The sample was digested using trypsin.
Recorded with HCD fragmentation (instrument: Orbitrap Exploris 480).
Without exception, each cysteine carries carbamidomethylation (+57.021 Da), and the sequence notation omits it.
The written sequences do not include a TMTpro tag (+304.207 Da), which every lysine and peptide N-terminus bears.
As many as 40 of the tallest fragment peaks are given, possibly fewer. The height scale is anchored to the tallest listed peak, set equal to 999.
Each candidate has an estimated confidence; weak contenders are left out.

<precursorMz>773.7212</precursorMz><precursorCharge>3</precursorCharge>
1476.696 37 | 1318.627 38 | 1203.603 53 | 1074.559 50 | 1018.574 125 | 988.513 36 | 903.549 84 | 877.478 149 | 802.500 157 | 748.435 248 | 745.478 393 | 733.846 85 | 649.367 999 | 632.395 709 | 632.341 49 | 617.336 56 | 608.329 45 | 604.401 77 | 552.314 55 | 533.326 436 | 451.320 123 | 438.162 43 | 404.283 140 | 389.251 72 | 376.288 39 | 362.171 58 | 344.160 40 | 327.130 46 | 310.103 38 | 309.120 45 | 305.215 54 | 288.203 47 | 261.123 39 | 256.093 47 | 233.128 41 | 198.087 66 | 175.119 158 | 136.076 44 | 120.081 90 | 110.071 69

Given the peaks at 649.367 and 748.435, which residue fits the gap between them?
Spacing 99.068 -> valine (V), residue mass 99.068.

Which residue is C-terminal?
It is arginine (R).

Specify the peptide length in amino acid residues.
It contains 17 residues.

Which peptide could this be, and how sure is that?
VEVIGTDES(ph)QEVPYTIR
Probability: 0.99

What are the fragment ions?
{"136.08": "Y immonium", "175.12": "y1", "233.13": "internal PY-CO", "261.12": "internal PY", "288.20": "y2", "305.22": "cleaved tag", "344.16": "internal PYT-H2O", "362.17": "internal PYT", "376.29": "a1", "389.25": "y3", "404.28": "b1", "533.33": "b2", "552.31": "y4", "604.40": "a3", "632.34": "y5-NH3", "632.40": "b3", "649.37": "y5", "745.48": "b4", "748.44": "y6", "802.50": "b5", "877.48": "y7", "903.55": "b6", "988.51": "y8-NH3", "1018.57": "b7", "1074.56": "y9-H3PO4", "1203.60": "y10-H3PO4", "1318.63": "y11-H3PO4", "1476.70": "y13-H3PO4"}

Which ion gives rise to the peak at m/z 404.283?
The signal at m/z 404.283 is annotated b1: the first residue (V), charge 1+.

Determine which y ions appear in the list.
y1, y2, y3, y4, y5, y6 and y7.

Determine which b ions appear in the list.
b1, b2, b3, b4, b5, b6 and b7.